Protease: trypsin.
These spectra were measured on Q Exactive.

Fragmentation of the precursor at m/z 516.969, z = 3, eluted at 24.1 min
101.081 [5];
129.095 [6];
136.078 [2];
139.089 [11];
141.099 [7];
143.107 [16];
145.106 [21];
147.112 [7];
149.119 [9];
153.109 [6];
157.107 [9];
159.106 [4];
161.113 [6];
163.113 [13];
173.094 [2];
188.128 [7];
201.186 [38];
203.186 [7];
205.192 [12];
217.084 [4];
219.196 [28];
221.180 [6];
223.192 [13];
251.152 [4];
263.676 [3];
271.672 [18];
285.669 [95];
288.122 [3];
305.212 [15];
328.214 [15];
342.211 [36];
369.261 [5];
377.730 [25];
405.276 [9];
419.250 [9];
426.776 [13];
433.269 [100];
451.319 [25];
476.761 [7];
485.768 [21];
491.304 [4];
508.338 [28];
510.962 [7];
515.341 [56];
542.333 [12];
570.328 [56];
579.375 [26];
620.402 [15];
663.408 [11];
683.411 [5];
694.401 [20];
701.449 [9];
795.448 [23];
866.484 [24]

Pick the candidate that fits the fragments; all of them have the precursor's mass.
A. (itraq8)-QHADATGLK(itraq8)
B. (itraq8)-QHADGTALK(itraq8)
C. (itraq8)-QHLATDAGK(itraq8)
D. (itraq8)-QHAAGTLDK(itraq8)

Option C, (itraq8)-QHLATDAGK(itraq8). b and y ions that find a matching peak: 4 for A, 4 for B, 13 for C and 5 for D.

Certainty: 0.99
Fragment matches: 451.32 y1, 508.34 y2, 579.38 y3, 694.40 y4, 795.45 y5, 866.48 y6, 433.27 b1, 570.33 b2, 285.67 b2^2, 683.41 b3, 342.21 b3^2, 377.73 b4^2, 485.77 b6^2, 419.25 b5-H2O^2, 476.76 b6-H2O^2, 405.28 a1, 542.33 a2, 510.96 precursor-H2O^3, 305.21 cleaved tag